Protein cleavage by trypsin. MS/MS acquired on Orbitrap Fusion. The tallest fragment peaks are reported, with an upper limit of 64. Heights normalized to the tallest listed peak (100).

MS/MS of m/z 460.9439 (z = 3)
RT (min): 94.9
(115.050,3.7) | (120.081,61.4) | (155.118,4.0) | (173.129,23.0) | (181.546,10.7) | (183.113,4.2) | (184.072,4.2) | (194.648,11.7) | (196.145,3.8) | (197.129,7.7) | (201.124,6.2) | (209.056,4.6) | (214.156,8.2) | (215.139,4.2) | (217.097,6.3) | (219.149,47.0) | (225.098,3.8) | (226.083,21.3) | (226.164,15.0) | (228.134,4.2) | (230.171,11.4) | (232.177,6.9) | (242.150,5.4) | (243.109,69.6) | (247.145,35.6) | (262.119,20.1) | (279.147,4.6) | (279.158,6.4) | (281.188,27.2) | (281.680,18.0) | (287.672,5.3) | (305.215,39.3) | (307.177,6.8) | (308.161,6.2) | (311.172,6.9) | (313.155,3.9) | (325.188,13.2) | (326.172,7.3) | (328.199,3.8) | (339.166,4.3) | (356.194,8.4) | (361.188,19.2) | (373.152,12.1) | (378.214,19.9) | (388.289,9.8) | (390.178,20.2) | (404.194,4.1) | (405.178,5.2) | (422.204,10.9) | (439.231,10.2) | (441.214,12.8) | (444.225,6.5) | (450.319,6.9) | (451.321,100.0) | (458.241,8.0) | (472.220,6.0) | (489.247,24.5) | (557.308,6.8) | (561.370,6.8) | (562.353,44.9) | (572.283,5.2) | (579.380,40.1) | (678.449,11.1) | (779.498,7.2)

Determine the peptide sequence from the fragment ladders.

The precursor has m/z 460.9439 and charge 3+, which gives a neutral mass of 1379.810 Da.

Start at 19.018 (water plus a proton) and follow the y series from the C-terminus:
y1 451.321: +432.303 = K(+304.21)
y2 579.380: +128.059 = Q
y3 678.449: +99.069 = V
y4 779.498: +101.049 = T
MH+ - last y ion: 601.32 = a gap (residues unknown)

b ladder from the N-terminus, baseline proton = 1.007:
b2 247.145: +246.138 = a gap that may be F + V (this step gives no order)
b3 361.188: +114.043 = N
b4 489.247: +128.059 = Q

Across the two ladders, b 489.247 to the complement of y 779.498: 113.08 = L/I

Reading, N- to C-terminus: [gap 246.138]NQLTVQK(tmtpro) (unresolved stretches are given as masses). Each L may be isoleucine.

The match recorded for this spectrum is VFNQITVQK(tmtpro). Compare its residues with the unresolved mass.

Gap 246.138 -> VF (246.137)
Its calculated mass is 1379.810 Da, and the precursor gives 1379.810.

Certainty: 0.99
Assigned peaks: y1 (451.321) | y1²⁺ (226.164) | y2 (579.380) | y3 (678.449) | y4 (779.498) | b2 (247.145) | b3 (361.188) | b4 (489.247) | y2-H2O (561.370) | y2-NH3 (562.353) | y2-NH3²⁺ (281.680) | b4-NH3 (472.220) | a2 (219.149) | internal TV-CO (173.129) | internal TV-H2O (183.113) | internal IT-H2O (197.129) | internal TV (201.124) | internal QI-CO (214.156) | internal IT (215.139) | internal VQ (228.134) | internal QI (242.150) | internal NQ (243.109) | internal FN (262.119) | internal NQI (356.194) | internal FNQ (390.178) | Imm-F (120.081) | cleaved tag (305.215)